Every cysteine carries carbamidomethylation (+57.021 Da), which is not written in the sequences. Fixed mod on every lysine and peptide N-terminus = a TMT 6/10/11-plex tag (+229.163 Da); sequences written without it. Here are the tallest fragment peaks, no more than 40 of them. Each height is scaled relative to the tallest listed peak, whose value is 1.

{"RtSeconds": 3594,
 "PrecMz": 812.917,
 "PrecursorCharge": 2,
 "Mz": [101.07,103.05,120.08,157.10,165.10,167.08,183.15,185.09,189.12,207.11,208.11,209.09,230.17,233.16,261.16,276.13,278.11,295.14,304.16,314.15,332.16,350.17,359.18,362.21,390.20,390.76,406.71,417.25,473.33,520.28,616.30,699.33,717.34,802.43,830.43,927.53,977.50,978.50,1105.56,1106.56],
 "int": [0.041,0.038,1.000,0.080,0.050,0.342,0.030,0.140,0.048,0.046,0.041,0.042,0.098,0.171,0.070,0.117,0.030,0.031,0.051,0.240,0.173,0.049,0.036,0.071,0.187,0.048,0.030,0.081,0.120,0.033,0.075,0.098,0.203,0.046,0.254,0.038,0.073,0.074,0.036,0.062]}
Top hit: CPETLFQPSFIG
Match confidence: confident, 99%
Elemental formula: C72[13C]4H114N15[15N]O21S; Share of listed intensity explained: 82%; Observed mass: 1623.819 Da; Peptide ends: one end was not made by the enzyme; Residues the ladder does not order: P2-E3, P8-F10, I11-G12
Annotated peaks: 101.07 is imm(Q) | 120.08 is imm(F) | 157.10 is PS-CO internal | 167.08 is PS-H2O internal | 185.09 is PS internal | 189.12 is y2 | 230.17 is intact tag | 233.16 is LF-CO internal | 261.16 is LF internal | 276.13 is FQ internal | 314.15 is PSF-H2O internal | 332.16 is PSF internal | 362.21 is a1 | 390.20 is b1 | 520.28 is y5 | 616.30 is b3 | 699.33 is b4-H2O | 717.34 is b4 | 802.43 is a5 | 830.43 is b5 | 977.50 is b6 | 978.50 is b6 iso1 | 1105.56 is b7

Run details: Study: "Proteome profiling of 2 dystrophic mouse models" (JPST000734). Material from Mus musculus was analysed. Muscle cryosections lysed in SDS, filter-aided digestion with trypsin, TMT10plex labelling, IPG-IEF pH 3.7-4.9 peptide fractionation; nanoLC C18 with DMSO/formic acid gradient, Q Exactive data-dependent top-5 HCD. Recorded for this sample: strain: C57BL/6 background; material: tibialis anterior muscle; health: mixed: healthy and Duchenne muscular dystrophy models; time: 80 weeks of age; multiplexed genotypes: wild type, mdx, mdx52 (3 mice each); fraction: IEF fraction 18. Digestion was done with trypsin. Recorded with HCD fragmentation (instrument: Q Exactive).